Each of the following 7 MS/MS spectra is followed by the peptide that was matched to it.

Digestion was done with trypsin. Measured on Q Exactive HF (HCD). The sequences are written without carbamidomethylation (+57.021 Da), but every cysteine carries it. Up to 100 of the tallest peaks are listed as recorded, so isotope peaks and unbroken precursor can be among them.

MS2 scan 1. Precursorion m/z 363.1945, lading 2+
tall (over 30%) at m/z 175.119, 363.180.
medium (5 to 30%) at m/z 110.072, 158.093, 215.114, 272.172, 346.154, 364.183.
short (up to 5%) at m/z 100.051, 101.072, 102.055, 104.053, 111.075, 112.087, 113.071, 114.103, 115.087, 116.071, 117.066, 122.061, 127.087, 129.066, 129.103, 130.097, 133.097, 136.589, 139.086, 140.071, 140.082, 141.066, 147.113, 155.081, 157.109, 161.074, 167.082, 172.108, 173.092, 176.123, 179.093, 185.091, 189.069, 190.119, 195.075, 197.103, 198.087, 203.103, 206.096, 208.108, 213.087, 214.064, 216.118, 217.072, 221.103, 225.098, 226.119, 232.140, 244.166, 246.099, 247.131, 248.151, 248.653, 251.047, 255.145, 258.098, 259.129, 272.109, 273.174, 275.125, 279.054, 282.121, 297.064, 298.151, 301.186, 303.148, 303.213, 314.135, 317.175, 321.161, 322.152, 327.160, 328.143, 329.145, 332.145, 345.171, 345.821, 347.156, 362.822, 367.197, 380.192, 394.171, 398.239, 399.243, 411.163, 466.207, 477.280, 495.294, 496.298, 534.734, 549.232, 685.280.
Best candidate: ETPPGPK
P(correct): 0.90
Peak labels: a1 102.06 | y1-H2O 129.10 | y1 147.11 | a2 203.10 | b2-H2O 213.09 | y2 244.17 | y5^2 248.15 | y5^2+i 248.65 | y3 301.19 | y4 398.24 | y4+i 399.24 | y5 495.29 | y5+i 496.30

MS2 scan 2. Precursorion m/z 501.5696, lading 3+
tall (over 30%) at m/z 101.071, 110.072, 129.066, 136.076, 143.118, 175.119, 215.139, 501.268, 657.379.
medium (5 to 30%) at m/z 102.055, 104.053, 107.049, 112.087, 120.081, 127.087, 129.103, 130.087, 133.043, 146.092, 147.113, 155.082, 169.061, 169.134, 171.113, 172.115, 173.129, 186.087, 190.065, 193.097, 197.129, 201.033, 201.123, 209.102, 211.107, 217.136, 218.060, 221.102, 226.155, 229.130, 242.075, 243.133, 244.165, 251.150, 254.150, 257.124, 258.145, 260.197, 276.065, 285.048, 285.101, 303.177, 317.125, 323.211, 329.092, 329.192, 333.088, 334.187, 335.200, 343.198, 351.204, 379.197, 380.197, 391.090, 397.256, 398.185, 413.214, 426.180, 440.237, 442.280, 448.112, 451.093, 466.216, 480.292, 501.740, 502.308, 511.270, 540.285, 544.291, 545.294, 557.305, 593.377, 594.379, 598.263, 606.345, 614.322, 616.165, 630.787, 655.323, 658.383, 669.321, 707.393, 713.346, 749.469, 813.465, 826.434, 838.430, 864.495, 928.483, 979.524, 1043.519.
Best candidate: IEGCDDGVIM[+15.9949]HLK
P(correct): 0.99
Peak labels: immonium E 102.06 | immonium M 104.05 | immonium H 110.07 | y1-H2O 129.10 | y1-NH3 130.09 | immonium C(cam) 133.04 | y1 147.11 | a2 215.14 | b2 243.13 | y2 260.20 | y5^2 329.19 | internal GCD 333.09 | internal CDD 391.09 | y3 397.26 | internal IM[+15.9949]H 398.19 | internal GCDD 448.11 | y4-CH4SO 480.29 | internal IM[+15.9949]HL 511.27 | y4 544.29 | y4+i 545.29 | y5-CH4SO 593.38 | y5-CH4SO+i 594.38 | y11^2 630.79 | y5 657.38 | y5+i 658.38 | y7-CH4SO 749.47 | y7 813.47 | y8-CH4SO 864.50 | y8 928.48 | y9-CH4SO 979.52 | y9 1043.52

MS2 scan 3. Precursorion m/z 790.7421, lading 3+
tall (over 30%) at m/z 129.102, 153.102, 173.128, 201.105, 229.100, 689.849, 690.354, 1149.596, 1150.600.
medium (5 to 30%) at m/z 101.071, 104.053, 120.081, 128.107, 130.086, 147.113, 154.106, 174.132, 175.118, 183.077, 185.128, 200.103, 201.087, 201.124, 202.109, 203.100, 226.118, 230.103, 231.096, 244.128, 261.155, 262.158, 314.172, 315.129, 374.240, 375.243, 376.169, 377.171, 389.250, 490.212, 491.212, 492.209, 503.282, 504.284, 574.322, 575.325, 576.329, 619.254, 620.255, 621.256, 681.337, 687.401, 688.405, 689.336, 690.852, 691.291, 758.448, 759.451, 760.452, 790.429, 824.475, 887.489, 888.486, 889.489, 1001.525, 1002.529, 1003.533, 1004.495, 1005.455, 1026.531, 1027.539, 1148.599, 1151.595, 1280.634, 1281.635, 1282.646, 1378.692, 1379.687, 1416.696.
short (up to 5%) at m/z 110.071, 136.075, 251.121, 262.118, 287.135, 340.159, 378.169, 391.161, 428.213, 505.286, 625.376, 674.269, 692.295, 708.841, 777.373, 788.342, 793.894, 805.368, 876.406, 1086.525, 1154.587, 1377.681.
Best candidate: AQSALAELGIDFQSDAQHVTIR
P(correct): 0.90
Peak labels: immonium Q 101.07 | immonium H 110.07 | immonium F 120.08 | y1 175.12 | b2-NH3 183.08 | b2 200.10 | b3 287.14 | b4-H2O 340.16 | y3 389.25 | y5 625.38 | y12^2 708.84 | y14^2 793.89 | y7 824.48 | y9 1026.53 | y9+i 1027.54 | y10 1154.59 | y12 1416.70

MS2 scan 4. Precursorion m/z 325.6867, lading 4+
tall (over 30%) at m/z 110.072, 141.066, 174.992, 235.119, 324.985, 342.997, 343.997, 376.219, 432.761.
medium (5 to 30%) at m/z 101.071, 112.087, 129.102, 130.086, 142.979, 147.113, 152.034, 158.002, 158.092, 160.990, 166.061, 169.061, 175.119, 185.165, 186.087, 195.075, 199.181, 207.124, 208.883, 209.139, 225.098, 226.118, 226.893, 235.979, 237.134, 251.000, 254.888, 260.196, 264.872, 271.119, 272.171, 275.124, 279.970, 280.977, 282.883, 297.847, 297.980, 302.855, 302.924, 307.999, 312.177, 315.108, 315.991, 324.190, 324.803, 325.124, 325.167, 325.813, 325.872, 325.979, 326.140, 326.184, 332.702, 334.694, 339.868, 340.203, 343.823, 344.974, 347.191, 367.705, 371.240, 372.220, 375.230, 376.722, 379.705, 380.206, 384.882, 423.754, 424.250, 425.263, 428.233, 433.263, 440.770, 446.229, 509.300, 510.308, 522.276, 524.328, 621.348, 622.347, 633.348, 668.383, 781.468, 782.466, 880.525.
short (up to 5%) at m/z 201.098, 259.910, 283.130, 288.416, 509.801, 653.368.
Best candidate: ANPHVIHRDIK
P(correct): 0.99
Peak labels: immonium H 110.07 | immonium R-NH3 112.09 | y1-H2O 129.10 | y1-NH3 130.09 | y1 147.11 | a2 158.09 | b2-NH3 169.06 | b2 186.09 | y2 260.20 | y5^2 334.69 | y8^3 339.87 | y8^3+i 340.20 | y9^3 372.22 | y7^2 440.77 | y8^2 509.30 | y8^2+i 509.80 | internal IHRD 522.28 | y5 668.38 | y6 781.47 | y6+i 782.47

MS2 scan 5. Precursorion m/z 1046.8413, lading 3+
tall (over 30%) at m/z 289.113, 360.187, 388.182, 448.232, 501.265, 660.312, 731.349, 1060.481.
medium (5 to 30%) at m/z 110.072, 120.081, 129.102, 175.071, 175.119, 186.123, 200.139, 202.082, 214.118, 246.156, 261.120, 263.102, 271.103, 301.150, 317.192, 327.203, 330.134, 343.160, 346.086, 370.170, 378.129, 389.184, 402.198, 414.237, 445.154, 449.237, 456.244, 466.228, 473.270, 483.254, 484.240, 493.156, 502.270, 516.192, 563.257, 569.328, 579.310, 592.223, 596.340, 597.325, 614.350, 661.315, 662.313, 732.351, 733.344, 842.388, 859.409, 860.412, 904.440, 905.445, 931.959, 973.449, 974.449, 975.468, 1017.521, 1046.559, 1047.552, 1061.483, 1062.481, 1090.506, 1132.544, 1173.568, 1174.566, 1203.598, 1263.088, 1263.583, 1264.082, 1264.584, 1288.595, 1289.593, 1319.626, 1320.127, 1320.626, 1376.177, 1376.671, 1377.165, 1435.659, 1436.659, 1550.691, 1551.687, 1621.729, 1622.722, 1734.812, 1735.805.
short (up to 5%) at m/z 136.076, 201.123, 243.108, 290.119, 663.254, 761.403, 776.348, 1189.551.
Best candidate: SSNVLLFDDDVAKIADFDLSNQAPDMAAR
P(correct): 0.99
Peak labels: immonium F 120.08 | b2 175.07 | y1 175.12 | internal NV-CO 186.12 | internal AK 200.14 | internal LS 201.12 | internal SN 202.08 | internal NV 214.12 | internal NQ 243.11 | y2 246.16 | a3 261.12 | internal FD 263.10 | b3-H2O 271.10 | b3 289.11 | b3+i 290.12 | internal SNV 301.15 | y3 317.19 | internal NVL 327.20 | internal DDD 346.09 | a4 360.19 | b4-H2O 370.17 | internal FDD 378.13 | b4 388.18 | b4+i 389.18 | internal SNVL 414.24 | internal DDDV 445.15 | y4 448.23 | y4+i 449.24 | a5 473.27 | b5-H2O 483.25 | b5-NH3 484.24 | internal FDDD 493.16 | b5 501.27 | b5+i 502.27 | y5 563.26 | b6-H2O 596.34 | b6-NH3 597.33 | b6 614.35 | y6 660.31 | y6+i 661.32 | y6+2i 662.31 | y7 731.35 | y7+i 732.35 | y8-NH3 842.39 | y8 859.41 | y8+i 860.41 | y17^2 931.96 | y9 973.45 | y9+i 974.45 | y10 1060.48 | y10+i 1061.48 | y10+2i 1062.48 | y11 1173.57 | y11+i 1174.57 | y22^2 1189.55 | y23^2 1263.09 | y23^2+i 1263.58 | y23^2+2i 1264.08 | y23^2+3i 1264.58 | y12 1288.60 | y12+i 1289.59 | y24^2 1319.63 | y24^2+i 1320.13 | y24^2+2i 1320.63 | y25^2 1376.18 | y25^2+i 1376.67 | y25^2+2i 1377.17 | y13 1435.66 | y13+i 1436.66 | y14 1550.69 | y14+i 1551.69 | y15 1621.73 | y15+i 1622.72 | y16 1734.81 | y16+i 1735.81

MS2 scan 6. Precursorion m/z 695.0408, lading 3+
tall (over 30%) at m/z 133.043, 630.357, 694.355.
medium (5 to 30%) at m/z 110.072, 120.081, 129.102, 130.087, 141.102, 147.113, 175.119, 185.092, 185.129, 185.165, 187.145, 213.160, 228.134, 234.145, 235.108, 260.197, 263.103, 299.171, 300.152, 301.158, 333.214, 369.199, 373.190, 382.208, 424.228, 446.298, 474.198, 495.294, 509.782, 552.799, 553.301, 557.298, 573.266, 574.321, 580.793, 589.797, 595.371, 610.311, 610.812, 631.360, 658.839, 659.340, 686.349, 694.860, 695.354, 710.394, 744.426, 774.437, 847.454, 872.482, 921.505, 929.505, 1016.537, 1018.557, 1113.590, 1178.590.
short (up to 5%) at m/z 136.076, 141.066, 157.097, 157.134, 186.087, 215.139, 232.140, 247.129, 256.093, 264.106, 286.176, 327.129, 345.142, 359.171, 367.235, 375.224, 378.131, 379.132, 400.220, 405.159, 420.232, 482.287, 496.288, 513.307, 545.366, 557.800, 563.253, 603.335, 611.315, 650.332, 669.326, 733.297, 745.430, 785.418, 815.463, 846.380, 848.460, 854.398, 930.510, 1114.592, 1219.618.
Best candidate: INALTIAGTDPSGGAGIQADLK
P(correct): 0.98
Peak labels: y1-H2O 129.10 | y1-NH3 130.09 | y1 147.11 | internal GGA 186.09 | b2 228.13 | y2 260.20 | internal ALT 286.18 | b3 299.17 | internal AGTD 345.14 | y3 375.22 | internal NALT 400.22 | b5-H2O 495.29 | b5 513.31 | y12^2 557.30 | y12^2+i 557.80 | y5 574.32 | y7 744.43 | y7+i 745.43 | y8 815.46 | y9 872.48 | y10 929.51 | y10+i 930.51 | y11 1016.54 | y12 1113.59 | y12+i 1114.59

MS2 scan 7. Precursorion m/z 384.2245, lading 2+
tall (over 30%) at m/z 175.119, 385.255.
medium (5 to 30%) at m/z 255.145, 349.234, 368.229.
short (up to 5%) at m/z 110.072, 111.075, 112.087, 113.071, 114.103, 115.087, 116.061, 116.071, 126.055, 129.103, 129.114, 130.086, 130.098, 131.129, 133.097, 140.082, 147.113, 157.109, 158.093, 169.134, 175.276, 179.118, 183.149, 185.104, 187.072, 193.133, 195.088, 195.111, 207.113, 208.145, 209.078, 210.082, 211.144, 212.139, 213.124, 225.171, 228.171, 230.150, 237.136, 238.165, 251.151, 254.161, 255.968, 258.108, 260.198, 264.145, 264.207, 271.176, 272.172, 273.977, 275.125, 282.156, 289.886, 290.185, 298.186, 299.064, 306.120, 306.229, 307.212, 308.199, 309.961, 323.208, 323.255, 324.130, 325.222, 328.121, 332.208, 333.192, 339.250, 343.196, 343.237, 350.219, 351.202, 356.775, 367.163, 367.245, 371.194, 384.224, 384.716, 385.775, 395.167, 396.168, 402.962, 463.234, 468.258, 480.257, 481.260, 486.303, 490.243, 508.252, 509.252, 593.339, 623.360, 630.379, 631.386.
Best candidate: HGEALLK
P(correct): 0.90
Peak labels: immonium H 110.07 | immonium H+i 111.08 | y1-H2O 129.10 | y1-NH3 130.09 | y1 147.11 | b2 195.09 | y2 260.20 | b3-H2O 306.12 | b3 324.13 | parent^2 384.22 | b4 395.17 | b4+i 396.17 | a5 480.26 | a5+i 481.26 | b5-H2O 490.24 | b5 508.25 | b5+i 509.25 | y6 630.38 | y6+i 631.39